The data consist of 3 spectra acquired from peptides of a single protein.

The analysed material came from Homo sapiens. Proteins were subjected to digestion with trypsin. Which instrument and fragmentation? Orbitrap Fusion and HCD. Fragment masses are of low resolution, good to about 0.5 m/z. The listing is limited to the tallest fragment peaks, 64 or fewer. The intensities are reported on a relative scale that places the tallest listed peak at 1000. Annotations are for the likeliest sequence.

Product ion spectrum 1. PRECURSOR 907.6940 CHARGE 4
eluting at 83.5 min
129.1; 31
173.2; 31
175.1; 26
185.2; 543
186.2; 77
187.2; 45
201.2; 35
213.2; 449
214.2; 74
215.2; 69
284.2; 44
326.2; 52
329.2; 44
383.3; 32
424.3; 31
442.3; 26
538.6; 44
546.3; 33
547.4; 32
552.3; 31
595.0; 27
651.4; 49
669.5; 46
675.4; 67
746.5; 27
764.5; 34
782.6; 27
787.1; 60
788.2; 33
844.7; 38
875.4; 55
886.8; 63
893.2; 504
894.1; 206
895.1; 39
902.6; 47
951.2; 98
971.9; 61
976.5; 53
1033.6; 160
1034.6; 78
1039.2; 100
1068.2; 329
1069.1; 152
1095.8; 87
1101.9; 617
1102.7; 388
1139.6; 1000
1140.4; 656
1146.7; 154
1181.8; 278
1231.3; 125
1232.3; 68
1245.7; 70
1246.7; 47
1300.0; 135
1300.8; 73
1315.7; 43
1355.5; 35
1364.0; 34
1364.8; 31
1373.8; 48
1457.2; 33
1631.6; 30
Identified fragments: 175.1 [y1 +R] | 546.3 [y4 +ENQ] | 675.4 [y5 +E] | 875.4 [y7 +SL] | 595.0 [y10++ +PSE] | 844.7 [y14++] | 893.2 [y15++ +P] | 1181.8 [y20++] | 1231.3 [y21++ +V] | 1300.0 [y22++ +H] | 1364.0 [y23++ +Q] | 1039.2 [y26+++ +SDW] | 1068.2 [y27+++ +S] | 1101.9 [y28+++ +T] | 213.2 [b2 +IV] | 326.2 [b3 +I] | 902.6 [b8] | 1095.8 [y28-H2O+++] | 185.2 [a2] | 1139.6 [y29+++ or a10]
Candidates:
* IVITSSDWQHVSFEVDPTRLEPSESLEENQR: very strong, 98%

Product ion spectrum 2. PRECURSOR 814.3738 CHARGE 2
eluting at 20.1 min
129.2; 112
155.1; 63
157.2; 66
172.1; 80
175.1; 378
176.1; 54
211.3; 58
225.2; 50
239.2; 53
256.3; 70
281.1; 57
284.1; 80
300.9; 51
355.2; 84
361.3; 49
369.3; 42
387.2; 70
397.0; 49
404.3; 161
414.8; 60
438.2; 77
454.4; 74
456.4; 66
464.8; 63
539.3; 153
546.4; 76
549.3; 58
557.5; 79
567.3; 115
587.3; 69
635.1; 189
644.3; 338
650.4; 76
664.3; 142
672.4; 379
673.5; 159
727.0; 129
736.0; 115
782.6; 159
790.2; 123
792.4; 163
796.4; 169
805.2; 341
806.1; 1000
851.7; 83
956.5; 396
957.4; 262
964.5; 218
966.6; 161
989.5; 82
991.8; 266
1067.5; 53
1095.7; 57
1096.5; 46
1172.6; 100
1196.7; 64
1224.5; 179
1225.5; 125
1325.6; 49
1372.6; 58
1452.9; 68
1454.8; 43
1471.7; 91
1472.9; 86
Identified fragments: 175.1 [y1 +R] | 404.3 [y3 +TQ] | 664.3 [y5 +ME] | 956.5 [y7 +YE] | 1172.6 [y9 +TD] | 1372.6 [y11 +AE] | 1471.7 [y12 +V] | 256.3 [b2 +RV] | 456.4 [b4 +AE] | 557.5 [b5 +T] | 672.4 [b6 +D] | 964.5 [b8 +YE] | 1095.7 [b9 +M] | 1224.5 [b10 +E] | 1325.6 [b11 +T] | 157.2 [y1-H2O] | 387.2 [y3-NH3] | 1454.8 [y12-NH3] | 239.2 [b2-NH3] | 438.2 [b4-H2O] | 539.3 [b5-H2O] | 129.2 [a1] | 644.3 [a6] | 1067.5 [a9] | 805.2 [p-H2O++] | 673.5 [b6 isotope] | 957.4 [y7 isotope] | 1225.5 [b10 isotope] | 1472.9 [y12 isotope]
Candidates:
* RVAETDYEMETQR: very strong, 99%

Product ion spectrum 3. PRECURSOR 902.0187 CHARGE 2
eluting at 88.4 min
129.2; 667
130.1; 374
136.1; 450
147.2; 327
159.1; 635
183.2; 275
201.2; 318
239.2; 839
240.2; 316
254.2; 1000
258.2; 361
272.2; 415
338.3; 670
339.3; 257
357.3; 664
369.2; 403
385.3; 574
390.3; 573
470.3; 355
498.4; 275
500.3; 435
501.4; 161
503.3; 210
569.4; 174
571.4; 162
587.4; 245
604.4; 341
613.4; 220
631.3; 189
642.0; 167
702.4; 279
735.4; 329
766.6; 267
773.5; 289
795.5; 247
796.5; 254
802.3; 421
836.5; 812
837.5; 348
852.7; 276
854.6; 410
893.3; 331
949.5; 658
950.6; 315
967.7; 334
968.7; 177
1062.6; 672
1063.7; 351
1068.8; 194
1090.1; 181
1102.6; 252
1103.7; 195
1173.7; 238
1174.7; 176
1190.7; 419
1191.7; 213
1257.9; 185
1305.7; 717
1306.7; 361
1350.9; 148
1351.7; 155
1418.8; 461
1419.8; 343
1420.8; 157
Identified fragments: 147.2 [y1 +K] | 390.3 [y3 +NE] | 503.3 [y4 +I] | 604.4 [y5 +T] | 735.4 [y6 +M] | 836.5 [y7 +T] | 949.5 [y8 +I] | 1062.6 [y9 +L] | 1190.7 [y10 +K] | 1305.7 [y11 +D] | 1418.8 [y12 +L] | 766.6 [y13++ +I] | 802.3 [y14++ +A] | 852.7 [y15++ +T] | 201.2 [b2 +VT] | 272.2 [b3 +A] | 385.3 [b4 +I] | 498.4 [b5 +L] | 613.4 [b6 +D] | 854.6 [b8 +KL] | 967.7 [b9 +I] | 1068.8 [b10 +T] | 129.2 [y1-H2O] | 587.4 [y5-NH3] | 1173.7 [y10-NH3] | 183.2 [b2-H2O] | 254.2 [b3-H2O] | 357.3 [a4] | 893.3 [p-H2O++] | 837.5 [y7 isotope] | 950.6 [y8 isotope] | 968.7 [b9 isotope] | 1063.7 [y9 isotope] | 1174.7 [y10-NH3 isotope] | 1191.7 [y10 isotope] | 1306.7 [y11 isotope] | 1419.8 [y12 isotope]
Candidates:
* VTAILDKLITMTINEK: very strong, 99%

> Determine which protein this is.
Neurofibromin (NF1, P21359).